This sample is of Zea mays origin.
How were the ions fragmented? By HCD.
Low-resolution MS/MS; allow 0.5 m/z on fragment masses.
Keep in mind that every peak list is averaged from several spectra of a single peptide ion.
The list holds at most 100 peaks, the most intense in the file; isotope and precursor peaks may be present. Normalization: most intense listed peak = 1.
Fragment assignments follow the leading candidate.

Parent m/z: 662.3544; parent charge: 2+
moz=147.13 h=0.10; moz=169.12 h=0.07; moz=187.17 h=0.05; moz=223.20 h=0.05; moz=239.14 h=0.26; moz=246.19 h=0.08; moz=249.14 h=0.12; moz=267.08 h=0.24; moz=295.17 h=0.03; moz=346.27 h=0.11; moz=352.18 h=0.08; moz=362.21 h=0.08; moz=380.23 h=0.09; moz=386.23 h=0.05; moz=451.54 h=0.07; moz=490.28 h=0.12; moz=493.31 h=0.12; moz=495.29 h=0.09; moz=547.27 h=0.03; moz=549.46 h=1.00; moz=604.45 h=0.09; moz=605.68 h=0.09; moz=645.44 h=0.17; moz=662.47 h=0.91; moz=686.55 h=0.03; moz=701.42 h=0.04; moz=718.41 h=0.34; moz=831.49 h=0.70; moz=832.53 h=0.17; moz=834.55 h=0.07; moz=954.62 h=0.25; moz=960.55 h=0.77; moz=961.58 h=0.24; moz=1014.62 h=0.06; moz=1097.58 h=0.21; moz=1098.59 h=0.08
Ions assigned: 549.46 = y9^2, 960.55 = y8, 831.49 = y7, 718.41 = y6, 961.58 = y8 M+1, 1097.58 = y9, 832.53 = y7 M+1, 490.28 = y4, 493.31 = b4, 346.27 = b3-H2O, 1098.59 = y9 M+1, 834.55 = b7, 386.23 = y3-NH3, 701.42 = y6-NH3
Suggested sequence: LLHELDLSNNR (99%)
Modifications: none
Elemental formula: C56H94N18O19
Calculated monoisotopic mass: 1322.6943 Da
Intensity explained: 57%
Bonds covered: 5 of 10
Stretches of unproven order: D6-L7, S8-R11